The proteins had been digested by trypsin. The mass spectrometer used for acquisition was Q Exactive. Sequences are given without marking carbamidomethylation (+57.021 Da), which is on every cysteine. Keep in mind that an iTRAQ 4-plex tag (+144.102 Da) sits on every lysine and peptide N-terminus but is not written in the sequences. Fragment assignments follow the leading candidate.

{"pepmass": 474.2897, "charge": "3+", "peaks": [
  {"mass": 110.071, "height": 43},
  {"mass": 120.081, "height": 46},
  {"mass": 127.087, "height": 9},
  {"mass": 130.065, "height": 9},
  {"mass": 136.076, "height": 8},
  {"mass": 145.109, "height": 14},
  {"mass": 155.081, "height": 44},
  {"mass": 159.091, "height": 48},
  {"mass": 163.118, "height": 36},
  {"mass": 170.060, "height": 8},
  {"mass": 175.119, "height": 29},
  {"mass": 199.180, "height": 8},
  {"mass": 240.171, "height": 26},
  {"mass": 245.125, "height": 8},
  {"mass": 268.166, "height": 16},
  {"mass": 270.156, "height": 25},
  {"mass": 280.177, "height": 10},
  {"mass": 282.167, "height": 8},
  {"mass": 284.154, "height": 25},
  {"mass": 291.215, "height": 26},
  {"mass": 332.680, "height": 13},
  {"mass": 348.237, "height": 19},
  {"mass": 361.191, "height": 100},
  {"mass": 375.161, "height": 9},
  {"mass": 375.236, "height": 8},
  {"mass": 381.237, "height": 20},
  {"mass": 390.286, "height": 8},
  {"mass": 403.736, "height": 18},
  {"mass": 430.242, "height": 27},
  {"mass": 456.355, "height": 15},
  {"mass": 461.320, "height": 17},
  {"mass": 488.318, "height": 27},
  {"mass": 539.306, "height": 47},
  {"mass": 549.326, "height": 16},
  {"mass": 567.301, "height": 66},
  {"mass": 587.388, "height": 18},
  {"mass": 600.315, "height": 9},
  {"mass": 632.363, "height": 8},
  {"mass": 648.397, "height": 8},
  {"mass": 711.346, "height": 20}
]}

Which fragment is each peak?
  110.071 immonium H
  145.109 whole tag
  159.091 immonium W
  175.119 y1
  245.125 y2-NH3
  268.166 int. VPA
  282.167 b1
  375.236 y3
  381.237 b2
  488.318 y4
  549.326 b4
  587.388 y5
  648.397 b5

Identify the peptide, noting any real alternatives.
HVPAVWVLLSR
Posterior probability: 99%